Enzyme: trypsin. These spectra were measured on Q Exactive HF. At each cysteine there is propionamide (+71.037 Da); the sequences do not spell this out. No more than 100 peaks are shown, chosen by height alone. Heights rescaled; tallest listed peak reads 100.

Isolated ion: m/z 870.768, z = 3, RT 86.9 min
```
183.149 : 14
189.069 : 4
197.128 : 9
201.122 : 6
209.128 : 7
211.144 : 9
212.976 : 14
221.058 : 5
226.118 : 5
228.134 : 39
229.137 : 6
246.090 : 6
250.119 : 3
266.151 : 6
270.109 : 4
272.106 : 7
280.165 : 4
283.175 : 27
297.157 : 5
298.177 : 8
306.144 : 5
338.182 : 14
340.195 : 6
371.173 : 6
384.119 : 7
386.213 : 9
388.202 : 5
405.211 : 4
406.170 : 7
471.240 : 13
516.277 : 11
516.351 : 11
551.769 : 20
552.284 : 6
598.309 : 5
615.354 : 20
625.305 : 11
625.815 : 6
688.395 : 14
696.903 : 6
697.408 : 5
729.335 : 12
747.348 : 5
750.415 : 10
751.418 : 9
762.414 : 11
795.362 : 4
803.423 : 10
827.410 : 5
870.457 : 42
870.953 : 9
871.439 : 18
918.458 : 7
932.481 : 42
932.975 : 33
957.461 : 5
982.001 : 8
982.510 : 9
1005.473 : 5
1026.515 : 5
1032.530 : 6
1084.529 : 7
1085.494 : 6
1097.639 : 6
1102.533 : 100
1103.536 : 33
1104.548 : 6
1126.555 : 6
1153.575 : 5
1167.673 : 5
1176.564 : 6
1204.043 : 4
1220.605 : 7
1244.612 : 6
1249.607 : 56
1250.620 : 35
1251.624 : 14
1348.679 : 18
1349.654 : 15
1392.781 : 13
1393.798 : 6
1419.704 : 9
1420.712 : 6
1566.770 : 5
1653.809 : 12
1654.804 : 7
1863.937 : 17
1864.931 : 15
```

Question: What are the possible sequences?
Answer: GLGMGMTVPISFAVFPSDDGDLQKK (0.99)

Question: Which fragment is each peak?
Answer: 183.149 (internal PI-CO) | 189.069 (internal GM) | 197.128 (internal VP) | 201.122 (internal TV) | 211.144 (internal PI) | 228.134 (b3) | 229.137 (b3 M+1) | 246.090 (internal GMG) | 280.165 (internal TVP-H2O) | 298.177 (internal TVP) | 306.144 (internal SFA) | 405.211 (internal SFAV) | 516.277 (internal PISFA) | 516.351 (y4) | 551.769 (y10(2+)) | 625.305 (y11(2+)) | 688.395 (y6) | 729.335 (b8-H2O) | 747.348 (b8) | 803.423 (y7) | 827.410 (y15(2+)) | 918.458 (y8) | 932.481 (y17(2+)) | 932.975 (y17(2+) M+1) | 982.001 (y18(2+)) | 982.510 (y18(2+) M+1) | 1005.473 (y9) | 1026.515 (b11-H2O) | 1032.530 (y19(2+)) | 1084.529 (y10-H2O) | 1085.494 (y10-NH3) | 1102.533 (y10) | 1103.536 (y10 M+1) | 1104.548 (y10 M+2) | 1126.555 (y21(2+)) | 1220.605 (y23(2+)) | 1244.612 (b13-H2O) | 1249.607 (y11) | 1250.620 (y11 M+1) | 1251.624 (y11 M+2) | 1348.679 (y12) | 1419.704 (y13) | 1420.712 (y13 M+1) | 1566.770 (y14) | 1653.809 (y15) | 1654.804 (y15 M+1) | 1863.937 (y17) | 1864.931 (y17 M+1)